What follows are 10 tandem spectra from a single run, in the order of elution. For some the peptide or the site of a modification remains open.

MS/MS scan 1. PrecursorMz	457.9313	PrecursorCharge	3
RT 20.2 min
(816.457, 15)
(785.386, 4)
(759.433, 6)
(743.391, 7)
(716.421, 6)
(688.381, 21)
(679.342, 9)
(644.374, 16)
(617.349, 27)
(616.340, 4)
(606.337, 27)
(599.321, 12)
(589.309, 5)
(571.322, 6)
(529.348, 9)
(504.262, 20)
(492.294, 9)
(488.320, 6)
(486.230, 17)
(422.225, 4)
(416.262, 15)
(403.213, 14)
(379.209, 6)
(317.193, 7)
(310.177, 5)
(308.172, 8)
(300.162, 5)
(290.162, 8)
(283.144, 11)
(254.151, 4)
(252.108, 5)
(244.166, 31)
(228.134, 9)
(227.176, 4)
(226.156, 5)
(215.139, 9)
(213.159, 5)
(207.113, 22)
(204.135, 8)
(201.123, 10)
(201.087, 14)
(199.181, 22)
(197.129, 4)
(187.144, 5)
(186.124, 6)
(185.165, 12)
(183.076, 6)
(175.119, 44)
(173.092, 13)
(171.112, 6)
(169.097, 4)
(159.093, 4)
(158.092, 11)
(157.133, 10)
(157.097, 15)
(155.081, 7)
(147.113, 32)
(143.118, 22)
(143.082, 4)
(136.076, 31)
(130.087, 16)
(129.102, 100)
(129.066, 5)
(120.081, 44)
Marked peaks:
y1 +R: 175.119
y3 +AA: 317.193
y4 +V: 416.262
y5 +I: 529.348
y6 +D: 644.374
b4: 486.230
b5 +L: 599.321
b5²⁺: 300.162
y1-NH3: 158.092
a5: 571.322
Potential peptides: {"RAEELKDIVAAR selected as M+1": 0.99}
Explained intensity: 16%

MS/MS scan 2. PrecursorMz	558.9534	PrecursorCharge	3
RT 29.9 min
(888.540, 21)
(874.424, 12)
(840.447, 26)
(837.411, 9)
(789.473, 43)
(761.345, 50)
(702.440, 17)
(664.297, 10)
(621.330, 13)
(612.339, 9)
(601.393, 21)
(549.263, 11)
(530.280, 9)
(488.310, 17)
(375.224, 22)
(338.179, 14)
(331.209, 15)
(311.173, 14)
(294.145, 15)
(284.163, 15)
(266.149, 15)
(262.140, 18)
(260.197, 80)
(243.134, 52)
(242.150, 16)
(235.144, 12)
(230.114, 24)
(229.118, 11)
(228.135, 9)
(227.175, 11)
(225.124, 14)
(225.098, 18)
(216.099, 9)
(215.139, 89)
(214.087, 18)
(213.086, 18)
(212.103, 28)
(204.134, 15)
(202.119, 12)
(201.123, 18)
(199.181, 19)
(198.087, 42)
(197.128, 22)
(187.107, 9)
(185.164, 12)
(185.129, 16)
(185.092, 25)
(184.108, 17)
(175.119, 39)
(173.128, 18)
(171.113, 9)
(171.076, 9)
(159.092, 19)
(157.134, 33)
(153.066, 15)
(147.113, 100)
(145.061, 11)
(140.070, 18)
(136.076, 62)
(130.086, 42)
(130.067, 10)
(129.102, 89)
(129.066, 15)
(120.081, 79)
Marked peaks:
y1 +K: 147.113
y2 +D: 262.140
b2 +GS: 145.061
b3 +A: 216.099
y1-H2O: 129.102
y1-NH3: 130.086
b3-H2O: 198.087
b4-H2O: 311.173
imm W: 159.092
Potential peptides: {"GSALGALNGVKEWEDK selected as M+1": 0.50, "GSALGALN[Deamidated]GVKEWEDK": 0.05}
A deamidated peptide is hard to tell from a heavier isotope of the unmodified one.

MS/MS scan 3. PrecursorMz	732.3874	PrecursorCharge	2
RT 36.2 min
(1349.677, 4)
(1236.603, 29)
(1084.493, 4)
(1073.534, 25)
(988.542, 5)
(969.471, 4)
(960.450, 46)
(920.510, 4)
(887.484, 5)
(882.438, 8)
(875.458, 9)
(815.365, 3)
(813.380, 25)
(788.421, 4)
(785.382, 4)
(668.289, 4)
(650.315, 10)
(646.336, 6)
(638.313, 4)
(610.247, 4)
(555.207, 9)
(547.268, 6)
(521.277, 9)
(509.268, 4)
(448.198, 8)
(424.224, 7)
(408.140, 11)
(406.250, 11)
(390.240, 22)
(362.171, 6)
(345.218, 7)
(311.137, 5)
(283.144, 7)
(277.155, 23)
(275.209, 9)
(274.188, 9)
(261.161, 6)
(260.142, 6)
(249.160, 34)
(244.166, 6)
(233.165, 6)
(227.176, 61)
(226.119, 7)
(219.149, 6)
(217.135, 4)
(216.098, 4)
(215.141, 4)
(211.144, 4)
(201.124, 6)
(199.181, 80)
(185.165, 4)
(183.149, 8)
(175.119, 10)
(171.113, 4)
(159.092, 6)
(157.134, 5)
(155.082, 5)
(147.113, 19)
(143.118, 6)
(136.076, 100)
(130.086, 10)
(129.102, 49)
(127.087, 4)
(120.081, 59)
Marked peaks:
y1 +K: 147.113
y2 +K: 275.209
y3 +M: 406.250
y4 +D: 521.277
y5 +E: 650.315
y6 +Y: 813.380
y7 +F: 960.450
y8 +L: 1073.534
y9 +Y: 1236.603
y10 +L: 1349.677
b2 +LL: 227.176
b3 +Y: 390.240
y1-H2O: 129.102
y1-NH3: 130.086
a2: 199.181
LF-CO internal: 233.165
LY-CO internal: 249.160
MK internal: 260.142
LF internal: 261.161
LY internal: 277.155
FY-CO internal: 283.144
FY internal: 311.137
YED internal: 408.140
YLF internal: 424.224
FYED internal: 555.207
imm F: 120.081
imm Y: 136.076
Potential peptides: {"LLYLFYEDMKK selected as M+1": 0.99}
Explained intensity: 77%

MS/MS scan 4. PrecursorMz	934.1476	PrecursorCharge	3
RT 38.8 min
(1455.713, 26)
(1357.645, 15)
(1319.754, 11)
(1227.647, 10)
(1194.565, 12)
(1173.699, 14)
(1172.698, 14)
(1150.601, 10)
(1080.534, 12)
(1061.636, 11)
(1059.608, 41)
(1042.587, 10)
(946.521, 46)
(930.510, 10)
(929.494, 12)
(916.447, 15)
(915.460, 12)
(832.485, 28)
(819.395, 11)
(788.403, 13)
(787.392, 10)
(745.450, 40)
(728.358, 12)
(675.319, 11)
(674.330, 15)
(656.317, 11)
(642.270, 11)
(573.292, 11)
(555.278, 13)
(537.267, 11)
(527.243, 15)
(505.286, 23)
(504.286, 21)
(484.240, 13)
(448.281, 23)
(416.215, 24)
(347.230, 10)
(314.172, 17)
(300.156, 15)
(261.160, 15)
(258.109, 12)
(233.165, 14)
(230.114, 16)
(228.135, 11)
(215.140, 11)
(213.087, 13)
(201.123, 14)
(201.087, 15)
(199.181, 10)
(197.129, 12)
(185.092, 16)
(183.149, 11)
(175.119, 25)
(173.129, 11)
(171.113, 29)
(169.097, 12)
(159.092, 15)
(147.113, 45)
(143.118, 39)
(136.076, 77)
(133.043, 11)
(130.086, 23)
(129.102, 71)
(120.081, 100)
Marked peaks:
y1 +K: 147.113
y3 +SI: 347.230
y4 +T: 448.281
y7 +PTV: 745.450
y8 +S: 832.485
y9 +N: 946.521
y10 +L: 1059.608
y11 +I: 1172.698
y12 +F: 1319.754
b2 +GL: 171.113
b3 +E: 300.156
b6 +TTA: 573.292
b7 +T: 674.330
y1-H2O: 129.102
y1-NH3: 130.086
y9-NH3: 929.494
y10-NH3: 1042.587
b5-H2O: 484.240
b6-H2O: 555.278
b7-H2O: 656.317
b8-H2O: 819.395
a2: 143.118
PA internal: 169.097
TV-CO internal: 173.129
SP internal: 185.092
TV internal: 201.123
DP internal: 213.087
LN internal: 228.135
TQ internal: 230.114
FI-CO internal: 233.165
QE internal: 258.109
FI internal: 261.160
PATQE internal: 527.243
imm F: 120.081
imm Y: 136.076
y11 isotope: 1173.699
Potential peptides: {"GLETTATYDPATQEFILNSPTVTSIK selected as M+3": 0.99}
Explained intensity: 69%

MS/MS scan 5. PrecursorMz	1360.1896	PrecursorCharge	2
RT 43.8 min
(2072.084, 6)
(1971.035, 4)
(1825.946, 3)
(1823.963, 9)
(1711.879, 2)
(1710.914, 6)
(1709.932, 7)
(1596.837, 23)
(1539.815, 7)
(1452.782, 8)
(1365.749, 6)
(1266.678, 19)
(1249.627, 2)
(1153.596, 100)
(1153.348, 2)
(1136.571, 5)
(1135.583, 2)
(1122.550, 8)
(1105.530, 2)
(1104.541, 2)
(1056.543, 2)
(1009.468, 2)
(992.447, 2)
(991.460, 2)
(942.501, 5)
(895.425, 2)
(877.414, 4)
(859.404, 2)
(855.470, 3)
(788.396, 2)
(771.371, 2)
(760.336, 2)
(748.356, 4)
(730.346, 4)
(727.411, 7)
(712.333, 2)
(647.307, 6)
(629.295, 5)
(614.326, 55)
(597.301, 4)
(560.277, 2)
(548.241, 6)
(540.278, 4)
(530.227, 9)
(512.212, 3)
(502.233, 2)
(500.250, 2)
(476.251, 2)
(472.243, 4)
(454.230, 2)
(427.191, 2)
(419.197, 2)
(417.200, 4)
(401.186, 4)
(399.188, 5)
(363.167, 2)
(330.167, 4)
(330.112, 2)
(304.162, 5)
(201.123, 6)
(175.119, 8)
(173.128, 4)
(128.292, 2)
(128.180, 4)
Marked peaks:
y1 +R: 175.119
y2 +E: 304.162
y5 +PNV: 614.326
y6 +I: 727.411
y7 +Q: 855.470
y8 +S: 942.501
y9 +N: 1056.543
y10 +P: 1153.596
y11 +I: 1266.678
y12 +V: 1365.749
y13 +S: 1452.782
y14 +S: 1539.815
y15 +G: 1596.837
y16 +L: 1709.932
y17 +N: 1823.963
y18 +F: 1971.035
y19 +T: 2072.084
b2 +SL: 201.123
b3 +E: 330.167
b4 +S: 417.200
b5 +M: 548.241
b6 +V: 647.307
b7 +T: 748.356
b8 +F: 895.425
b9 +N: 1009.468
b10 +L: 1122.550
y4-NH3: 500.250
y5-NH3: 597.301
y10-H2O: 1135.583
y10-NH3: 1136.571
b4-H2O: 399.188
b5-H2O: 530.227
b6-H2O: 629.295
b7-H2O: 730.346
b8-H2O: 877.414
b9-H2O: 991.460
b9-NH3: 992.447
b10-H2O: 1104.541
b10-NH3: 1105.530
a2: 173.128
TFN internal: 363.167
SMVT internal: 419.197
PNSQ internal: 427.191
TFNL internal: 476.251
PNSQI internal: 540.278
Potential peptides: {"SLESMVTFNLGSSVIPNSQIPNVER selected as M+1": 0.99}
Explained intensity: 89%

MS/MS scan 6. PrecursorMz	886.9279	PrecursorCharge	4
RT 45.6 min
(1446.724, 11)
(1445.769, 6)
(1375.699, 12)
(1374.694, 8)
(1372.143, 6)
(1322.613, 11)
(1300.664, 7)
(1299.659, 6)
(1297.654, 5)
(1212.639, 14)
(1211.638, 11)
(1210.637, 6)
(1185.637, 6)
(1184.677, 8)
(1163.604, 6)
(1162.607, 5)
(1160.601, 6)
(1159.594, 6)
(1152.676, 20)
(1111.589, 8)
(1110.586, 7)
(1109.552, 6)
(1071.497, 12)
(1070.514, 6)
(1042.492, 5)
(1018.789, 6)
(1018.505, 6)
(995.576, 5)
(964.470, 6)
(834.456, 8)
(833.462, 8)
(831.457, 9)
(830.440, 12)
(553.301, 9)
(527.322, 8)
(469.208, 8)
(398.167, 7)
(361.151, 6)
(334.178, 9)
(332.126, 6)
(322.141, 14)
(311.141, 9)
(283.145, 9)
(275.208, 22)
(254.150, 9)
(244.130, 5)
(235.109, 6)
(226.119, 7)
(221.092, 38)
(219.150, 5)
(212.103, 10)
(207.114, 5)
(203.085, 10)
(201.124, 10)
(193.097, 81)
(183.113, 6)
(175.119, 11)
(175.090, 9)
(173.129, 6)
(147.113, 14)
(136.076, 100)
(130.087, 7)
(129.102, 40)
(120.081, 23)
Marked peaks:
y1 +K: 147.113
y2 +K: 275.208
y4 +YD: 553.301
y9: 1152.676
b2 +GY: 221.092
b3 +L: 334.178
y1-H2O: 129.102
y1-NH3: 130.087
b2-H2O: 203.085
a2: 193.097
LS-CO internal: 173.129
LS-H2O internal: 183.113
LS internal: 201.124
AY-CO internal: 207.114
AY internal: 235.109
DK internal: 244.130
YF-CO internal: 283.145
YF internal: 311.141
SAY internal: 322.141
SAYF internal: 469.208
imm F: 120.081
imm Y: 136.076
Potential peptides: {"GYLSAYFVTDTEKMEC[Carbamidomethyl]VMEHPYILIYDKK selected as M+1": 0.60}

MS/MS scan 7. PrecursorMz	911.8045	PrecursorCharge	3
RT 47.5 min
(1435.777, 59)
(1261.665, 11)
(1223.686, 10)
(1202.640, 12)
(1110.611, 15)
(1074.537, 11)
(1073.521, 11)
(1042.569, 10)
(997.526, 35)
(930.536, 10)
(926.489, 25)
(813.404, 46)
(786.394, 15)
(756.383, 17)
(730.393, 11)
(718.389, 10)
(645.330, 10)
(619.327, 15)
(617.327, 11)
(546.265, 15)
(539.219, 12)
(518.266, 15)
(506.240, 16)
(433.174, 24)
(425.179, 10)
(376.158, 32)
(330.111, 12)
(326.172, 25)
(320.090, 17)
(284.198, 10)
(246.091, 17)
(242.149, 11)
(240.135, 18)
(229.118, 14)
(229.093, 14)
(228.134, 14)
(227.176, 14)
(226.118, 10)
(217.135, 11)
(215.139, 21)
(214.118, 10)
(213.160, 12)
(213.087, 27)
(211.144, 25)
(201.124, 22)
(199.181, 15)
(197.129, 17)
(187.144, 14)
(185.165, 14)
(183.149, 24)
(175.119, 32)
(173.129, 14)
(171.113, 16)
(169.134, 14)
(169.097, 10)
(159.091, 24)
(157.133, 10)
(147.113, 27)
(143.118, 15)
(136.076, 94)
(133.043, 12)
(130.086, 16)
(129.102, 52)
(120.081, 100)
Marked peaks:
y1 +K: 147.113
y4 +C[Carbamidomethyl]AQ: 506.240
y5 +I: 619.327
y6 +H: 756.383
y7 +G: 813.404
y8 +I: 926.489
y9 +A: 997.526
y10 +L: 1110.611
y11 +L: 1223.686
y13 +PD: 1435.777
y13²⁺: 718.389
b2 +LG: 171.113
b4 +M[Oxidation]D: 433.174
b5 +L: 546.265
b6 +V: 645.330
y1-H2O: 129.102
y1-NH3: 130.086
a2: 143.118
a5: 518.266
LP-CO internal: 183.149
LV-CO internal: 185.165
LL-CO internal: 199.181
DL-CO internal: 201.124
LP internal: 211.144
PD internal: 213.087
LV internal: 213.160
VN internal: 214.118
LL internal: 227.176
NN internal: 229.093
DL internal: 229.118
AIG internal: 242.149
GM[Oxidation]D internal: 320.090
LPD internal: 326.172
NFY internal: 425.179
imm F: 120.081
imm C(cam): 133.043
imm Y: 136.076
Potential peptides: {"LGM[Oxidation]DLVNNFYLPDLLAIGHIC[Carbamidomethyl]AQK selected as M+2": 0.98}
Explained intensity: 69%

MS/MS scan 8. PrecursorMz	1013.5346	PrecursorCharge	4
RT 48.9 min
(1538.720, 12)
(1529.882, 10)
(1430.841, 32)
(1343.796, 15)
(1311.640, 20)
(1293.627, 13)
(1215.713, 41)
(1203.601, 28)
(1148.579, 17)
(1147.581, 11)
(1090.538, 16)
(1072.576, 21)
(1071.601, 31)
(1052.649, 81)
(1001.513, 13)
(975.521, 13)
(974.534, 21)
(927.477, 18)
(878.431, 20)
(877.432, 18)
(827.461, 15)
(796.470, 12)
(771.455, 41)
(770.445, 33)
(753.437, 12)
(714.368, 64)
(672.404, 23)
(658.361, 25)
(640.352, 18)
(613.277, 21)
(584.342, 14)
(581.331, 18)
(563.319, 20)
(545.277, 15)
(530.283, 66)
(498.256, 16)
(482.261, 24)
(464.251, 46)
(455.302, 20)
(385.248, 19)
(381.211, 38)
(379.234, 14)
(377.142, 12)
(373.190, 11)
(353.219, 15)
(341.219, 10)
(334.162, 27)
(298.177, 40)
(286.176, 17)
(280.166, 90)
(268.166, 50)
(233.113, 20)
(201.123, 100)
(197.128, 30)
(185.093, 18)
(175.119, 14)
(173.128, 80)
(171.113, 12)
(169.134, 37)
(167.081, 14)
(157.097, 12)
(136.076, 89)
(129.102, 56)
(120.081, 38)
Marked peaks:
y1 +R: 175.119
y6: 672.404
y10: 1052.649
y11 +Y: 1215.713
y12 +K: 1343.796
y13 +S: 1430.841
y20²⁺: 1071.601
b5: 455.302
b6 +E: 584.342
b8 +SV: 770.445
b9 +G: 827.461
b10 +F: 974.534
b13 +GGD: 1203.601
b16 +YDG: 1538.720
GLP internal: 268.166
PTGLE internal: 498.256
PALVAE internal: 581.331
imm F: 120.081
imm Y: 136.076
b8 isotope: 771.455
Potential peptides: {"KVAGVESVGFGGDYDGVTGLPTGLEDVSKYPALVAELLAR selected as M+1": 0.90}
Explained intensity: 35%

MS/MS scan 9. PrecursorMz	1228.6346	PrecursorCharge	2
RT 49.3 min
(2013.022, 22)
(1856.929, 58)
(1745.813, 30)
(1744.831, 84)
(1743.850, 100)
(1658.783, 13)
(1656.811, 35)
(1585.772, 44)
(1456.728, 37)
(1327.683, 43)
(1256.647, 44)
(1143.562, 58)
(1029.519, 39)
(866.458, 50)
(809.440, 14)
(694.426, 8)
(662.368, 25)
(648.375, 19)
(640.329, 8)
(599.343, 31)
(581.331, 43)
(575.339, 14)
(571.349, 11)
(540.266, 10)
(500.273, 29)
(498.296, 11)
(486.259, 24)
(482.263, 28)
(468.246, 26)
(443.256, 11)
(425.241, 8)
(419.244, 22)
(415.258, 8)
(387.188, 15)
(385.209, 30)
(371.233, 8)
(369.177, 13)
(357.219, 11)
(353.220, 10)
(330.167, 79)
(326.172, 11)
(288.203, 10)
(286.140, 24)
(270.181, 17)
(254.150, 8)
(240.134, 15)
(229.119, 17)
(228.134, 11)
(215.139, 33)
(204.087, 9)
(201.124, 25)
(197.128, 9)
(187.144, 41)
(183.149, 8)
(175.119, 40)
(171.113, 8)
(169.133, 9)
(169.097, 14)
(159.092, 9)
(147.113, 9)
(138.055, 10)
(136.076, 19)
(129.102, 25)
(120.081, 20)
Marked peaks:
y1 +R: 175.119
y2 +L: 288.203
y3 +M: 419.244
y5 +GV: 575.339
y6 +S: 662.368
y7 +F: 809.440
y8 +G: 866.458
y9 +Y: 1029.519
y10 +N: 1143.562
y11 +L: 1256.647
y12 +A: 1327.683
y13 +E: 1456.728
y14 +E: 1585.772
y15 +A: 1656.811
y16 +S: 1743.850
y17 +I: 1856.929
y19 +GV: 2013.022
b2 +TI: 215.139
b3 +D: 330.167
b4 +I: 443.256
b5 +G: 500.273
b6 +V: 599.343
b2-H2O: 197.128
b4-H2O: 425.241
b5-H2O: 482.263
b6-H2O: 581.331
a2: 187.144
a4: 415.258
a6: 571.349
IG internal: 171.113
IS internal: 201.124
LN internal: 228.134
ID internal: 229.119
IGV internal: 270.181
DIG internal: 286.140
VISA internal: 371.233
DIGV internal: 385.209
imm F: 120.081
imm Y: 136.076
Potential peptides: {"TIDIGVISAEEALNYGFSGVMLR selected as M+1": 0.99}
Explained intensity: 74%

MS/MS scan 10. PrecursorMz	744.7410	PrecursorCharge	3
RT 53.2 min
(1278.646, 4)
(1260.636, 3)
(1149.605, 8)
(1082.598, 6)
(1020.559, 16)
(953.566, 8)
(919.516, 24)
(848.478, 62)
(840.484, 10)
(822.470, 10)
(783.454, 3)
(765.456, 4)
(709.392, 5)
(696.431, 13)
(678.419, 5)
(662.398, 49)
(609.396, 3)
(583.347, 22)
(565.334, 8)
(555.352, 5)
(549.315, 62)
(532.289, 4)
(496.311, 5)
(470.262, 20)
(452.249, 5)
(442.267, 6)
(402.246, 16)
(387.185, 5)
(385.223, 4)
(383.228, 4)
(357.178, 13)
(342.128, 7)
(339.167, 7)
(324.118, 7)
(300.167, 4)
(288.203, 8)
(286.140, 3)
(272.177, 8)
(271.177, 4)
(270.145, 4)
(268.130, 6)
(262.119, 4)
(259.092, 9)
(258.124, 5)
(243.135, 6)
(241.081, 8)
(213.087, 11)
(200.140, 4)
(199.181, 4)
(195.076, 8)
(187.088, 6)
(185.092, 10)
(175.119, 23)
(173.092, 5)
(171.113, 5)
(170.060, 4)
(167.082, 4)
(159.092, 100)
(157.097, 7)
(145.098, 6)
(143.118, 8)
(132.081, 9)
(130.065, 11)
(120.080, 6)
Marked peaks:
y1 +R: 175.119
y2 +L: 288.203
y3 +N: 402.246
y4 +F: 549.315
y5 +L: 662.398
y6 +W: 848.478
y7 +A: 919.516
y8 +T: 1020.559
y9 +E: 1149.605
y10 +E: 1278.646
b2 +SP: 185.092
b3 +T: 286.140
b4 +A: 357.178
b5 +L: 470.262
b6 +L: 583.347
b7 +L: 696.431
b8 +S: 783.454
b9 +G: 840.484
b10 +L: 953.566
y2-NH3: 271.177
y3-NH3: 385.223
y4-NH3: 532.289
y10-H2O: 1260.636
b2-H2O: 167.082
b3-H2O: 268.130
b4-H2O: 339.167
b5-H2O: 452.249
b6-H2O: 565.334
b7-H2O: 678.419
b8-H2O: 765.456
b9-H2O: 822.470
a2: 157.097
a5: 442.267
a6: 555.352
GL-CO internal: 143.118
TA-CO internal: 145.098
GL internal: 171.113
TA internal: 173.092
EE-H2O internal: 241.081
LE internal: 243.135
AW internal: 258.124
EE internal: 259.092
FN internal: 262.119
PTA internal: 270.145
PTAL internal: 383.228
SGLE internal: 387.185
PTALL internal: 496.311
PTALLL internal: 609.396
imm F: 120.080
imm W: 159.092
Potential peptides: {"SPTALLLSGLEETAWLFNLR selected as M+1": 0.99}
Explained intensity: 87%

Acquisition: The sample was digested using trypsin. Acquisition details: instrument Q Exactive HF, fragmentation HCD.